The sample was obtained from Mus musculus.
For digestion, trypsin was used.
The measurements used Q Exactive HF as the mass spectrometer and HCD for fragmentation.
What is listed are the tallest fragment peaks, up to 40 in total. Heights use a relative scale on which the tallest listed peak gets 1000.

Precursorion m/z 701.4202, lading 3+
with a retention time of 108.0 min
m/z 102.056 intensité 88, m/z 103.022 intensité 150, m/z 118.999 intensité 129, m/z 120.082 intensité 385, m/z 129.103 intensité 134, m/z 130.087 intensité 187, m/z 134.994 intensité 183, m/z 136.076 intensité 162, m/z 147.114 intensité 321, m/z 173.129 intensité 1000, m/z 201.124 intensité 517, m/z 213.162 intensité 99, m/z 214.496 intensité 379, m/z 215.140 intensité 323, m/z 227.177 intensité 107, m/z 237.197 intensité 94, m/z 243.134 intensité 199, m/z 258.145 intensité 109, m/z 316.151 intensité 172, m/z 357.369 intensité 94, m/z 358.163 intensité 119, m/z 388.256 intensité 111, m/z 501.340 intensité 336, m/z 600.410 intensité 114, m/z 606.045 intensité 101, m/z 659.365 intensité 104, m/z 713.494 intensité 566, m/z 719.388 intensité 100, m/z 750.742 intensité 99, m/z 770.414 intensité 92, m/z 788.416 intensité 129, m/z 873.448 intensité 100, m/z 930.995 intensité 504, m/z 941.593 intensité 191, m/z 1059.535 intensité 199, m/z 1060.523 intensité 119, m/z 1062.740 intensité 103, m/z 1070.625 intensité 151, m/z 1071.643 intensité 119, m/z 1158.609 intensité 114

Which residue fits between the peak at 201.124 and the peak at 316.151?
The step is 115.027; aspartate (D) has residue mass 115.027 and matches it.

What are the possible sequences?
#1 SIDLYTLLLEDILVLLQK: very strong

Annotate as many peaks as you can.
102.056 -> immonium E; 129.103 -> y1-H2O; 130.087 -> y1-NH3; 136.076 -> immonium Y; 147.114 -> y1; 173.129 -> a2; 201.124 -> b2; 213.162 -> internal-LV; 215.140 -> internal-TL; 227.177 -> internal-LL; 243.134 -> internal-LE; 258.145 -> y2-NH3; 316.151 -> b3; 358.163 -> internal-LED; 388.256 -> y3; 501.340 -> y4; 600.410 -> y5; 713.494 -> y6; 788.416 -> b7-H2O; 941.593 -> y8

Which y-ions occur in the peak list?
y1, y3, y4, y5, y6 and y8.